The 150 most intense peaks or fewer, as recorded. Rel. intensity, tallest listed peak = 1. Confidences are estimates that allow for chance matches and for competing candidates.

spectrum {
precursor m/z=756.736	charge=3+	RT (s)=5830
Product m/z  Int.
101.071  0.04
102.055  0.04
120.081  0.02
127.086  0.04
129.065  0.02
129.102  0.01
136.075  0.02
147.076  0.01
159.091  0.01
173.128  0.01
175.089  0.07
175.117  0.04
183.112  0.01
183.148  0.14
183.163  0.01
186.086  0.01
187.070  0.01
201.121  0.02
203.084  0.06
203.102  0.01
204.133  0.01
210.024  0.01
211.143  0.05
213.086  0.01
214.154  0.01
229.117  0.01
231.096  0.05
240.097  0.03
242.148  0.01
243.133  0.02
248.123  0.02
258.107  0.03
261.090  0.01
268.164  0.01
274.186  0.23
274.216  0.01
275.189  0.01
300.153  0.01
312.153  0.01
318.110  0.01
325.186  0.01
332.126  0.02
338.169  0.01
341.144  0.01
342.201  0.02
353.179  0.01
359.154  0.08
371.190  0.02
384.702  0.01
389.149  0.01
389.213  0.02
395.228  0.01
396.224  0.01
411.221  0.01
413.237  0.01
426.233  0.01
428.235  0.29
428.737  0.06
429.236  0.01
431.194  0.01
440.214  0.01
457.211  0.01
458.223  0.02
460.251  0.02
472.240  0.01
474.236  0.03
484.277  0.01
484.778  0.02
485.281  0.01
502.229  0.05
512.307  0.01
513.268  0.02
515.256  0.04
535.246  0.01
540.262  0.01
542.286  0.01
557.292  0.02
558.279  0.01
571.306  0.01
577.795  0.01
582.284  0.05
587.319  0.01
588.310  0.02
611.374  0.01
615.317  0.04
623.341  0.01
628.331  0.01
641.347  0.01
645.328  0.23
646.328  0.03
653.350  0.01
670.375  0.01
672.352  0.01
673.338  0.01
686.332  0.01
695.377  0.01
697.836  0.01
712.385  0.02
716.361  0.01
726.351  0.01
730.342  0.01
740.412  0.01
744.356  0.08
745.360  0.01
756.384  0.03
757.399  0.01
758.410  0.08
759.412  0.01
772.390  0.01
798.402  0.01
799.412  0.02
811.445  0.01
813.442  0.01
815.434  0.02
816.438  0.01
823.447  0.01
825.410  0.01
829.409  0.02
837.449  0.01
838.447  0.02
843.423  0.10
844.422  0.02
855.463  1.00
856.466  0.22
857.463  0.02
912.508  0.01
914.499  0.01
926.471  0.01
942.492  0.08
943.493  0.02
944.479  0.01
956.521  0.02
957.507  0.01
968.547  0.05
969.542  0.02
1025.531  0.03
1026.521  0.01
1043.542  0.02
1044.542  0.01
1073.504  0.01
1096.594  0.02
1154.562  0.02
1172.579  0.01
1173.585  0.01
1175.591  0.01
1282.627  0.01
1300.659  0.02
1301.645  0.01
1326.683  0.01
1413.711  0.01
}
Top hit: AMEGLLEVVTEQIPIGQADVR, probability 99%
Mods: none
Chemical formula: C98H166N26O33S
Calculated mass: 2267.1831 Da
Bonds covered: 19 of 20
Source protein: Translation initiation factor IF-2, chloroplastic (AXG93_2189s1110, A0A176WQT9)
Residues: 957-977
Measured neutral mass: 2267.186 Da
Order not shown by the fragments: A1-M2
Labelled peaks: 101.071 -> immonium Q, 102.055 -> immonium E, 173.128 -> int. VT-28, 175.089 -> a2, 175.117 -> y1, 183.112 -> int. VT-18, 183.148 -> int. IP-28, 186.086 -> int. GQ, 187.070 -> int. EG, 201.121 -> int. VT, 203.084 -> b2, 203.102 -> int. TE-28, 211.143 -> int. IP, 213.086 -> int. TE-18, 214.154 -> int. QI-28, 229.117 -> int. EV, 231.096 -> int. TE, 240.097 -> int. EQ-18, 242.148 -> int. QI, 243.133 -> int. LE, 258.107 -> int. EQ, 261.090 -> int. ME, 268.164 -> int. PIG, 274.186 -> y2, 275.189 -> y2 M+1, 300.153 -> int. EGL, 318.110 -> int. MEG, 332.126 -> b3, 341.144 -> int. TEQ-18, 342.201 -> int. LEV, 353.179 -> int. EQI-18, 359.154 -> int. TEQ, 371.190 -> int. EQI, 389.149 -> b4, 389.213 -> y3, 396.224 -> int. PIGQ, 413.237 -> int. EGLL, 428.235 -> y8^2+, 428.737 -> y8^2+ M+1, 429.236 -> y8^2+ M+2, 431.194 -> int. MEGL, 458.223 -> int. VTEQ, 460.251 -> y4, 472.240 -> int. TEQI, 474.236 -> a5, 484.778 -> y9^2+, 485.281 -> y9^2+ M+1, 502.229 -> b5, 582.284 -> int. PIGQAD, 587.319 -> a6, 588.310 -> y5, 615.317 -> b6, 645.328 -> y6, 646.328 -> y6 M+1, 716.361 -> a7, 726.351 -> b7-18, 744.356 -> b7, 745.360 -> b7 M+1, 758.410 -> y7, 759.412 -> y7 M+1, 815.434 -> a8, 816.438 -> a8 M+1, 825.410 -> b8-18, 837.449 -> y8-18, 838.447 -> y8-17, 843.423 -> b8, 844.422 -> b8 M+1, 855.463 -> y8, 856.466 -> y8 M+1, 857.463 -> y8 M+2, 914.499 -> a9, 942.492 -> b9, 943.493 -> b9 M+1, 968.547 -> y9, 1025.531 -> b10-18, 1043.542 -> b10, 1044.542 -> b10 M+1, 1096.594 -> y10, 1154.562 -> b11-18, 1172.579 -> b11, 1173.585 -> b11 M+1, 1282.627 -> b12-18, 1326.683 -> y12, 1413.711 -> b13

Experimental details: The sample originates from Marchantia polymorpha. Recorded for this sample: run type: fraction series; material: thallus with rhizoids; pooled conditions: Tak-1, Tak-2, Mpfer-1, Mpmri-1; extract: strong cation exchange fractionation; fraction: SCX fraction 7. Digestion was done with trypsin. Measured on Q Exactive Plus (HCD).